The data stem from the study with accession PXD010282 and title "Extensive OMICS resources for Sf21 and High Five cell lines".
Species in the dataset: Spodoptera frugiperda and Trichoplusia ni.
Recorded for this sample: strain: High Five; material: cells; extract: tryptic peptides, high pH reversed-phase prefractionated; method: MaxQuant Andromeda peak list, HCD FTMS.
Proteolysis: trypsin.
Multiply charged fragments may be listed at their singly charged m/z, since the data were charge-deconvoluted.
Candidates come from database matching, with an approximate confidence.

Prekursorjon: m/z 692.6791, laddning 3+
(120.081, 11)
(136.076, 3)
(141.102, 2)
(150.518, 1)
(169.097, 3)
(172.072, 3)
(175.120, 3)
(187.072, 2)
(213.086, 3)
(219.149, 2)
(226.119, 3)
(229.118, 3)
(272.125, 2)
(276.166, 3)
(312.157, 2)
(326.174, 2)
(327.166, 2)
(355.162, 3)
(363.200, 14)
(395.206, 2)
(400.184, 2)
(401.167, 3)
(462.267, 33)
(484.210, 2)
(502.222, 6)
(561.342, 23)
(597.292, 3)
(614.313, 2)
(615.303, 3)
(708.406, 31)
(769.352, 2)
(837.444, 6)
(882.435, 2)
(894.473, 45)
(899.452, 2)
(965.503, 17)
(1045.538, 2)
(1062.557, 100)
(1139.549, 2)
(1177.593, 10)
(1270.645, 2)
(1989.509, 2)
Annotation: y1 = 175.12; y2 = 276.17; y3 = 363.20; y4 = 462.27; y5 = 561.34; y6 = 708.41; y7 = 837.44; y8 = 894.47; y9 = 965.50; y10 = 1062.56; y11 = 1177.59; b3 = 272.13; b4 = 401.17; b5 = 502.22; b6 = 615.30; b9 = 899.45; y10-NH3 = 1045.54; b5-H2O = 484.21; b6-H2O = 597.29; b8-NH3 = 769.35; b9-NH3 = 882.44; int PA-CO = 141.10; int PA = 169.10; int GN = 172.07; int GE = 187.07; int DP = 213.09; int PAG = 226.12; int VE = 229.12; int LDP = 326.17; int PAGE = 355.16; int GNLD = 400.18; immonium F = 120.08
Rank 1: GDVETLGNLDPAGEFVVSTR 0.99
PTMs: none
Chemical formula: C89H142N24O33
Error: -0.8 ppm
Share of listed intensity explained: 94%
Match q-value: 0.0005
Precursor neutral mass: 2075.015 Da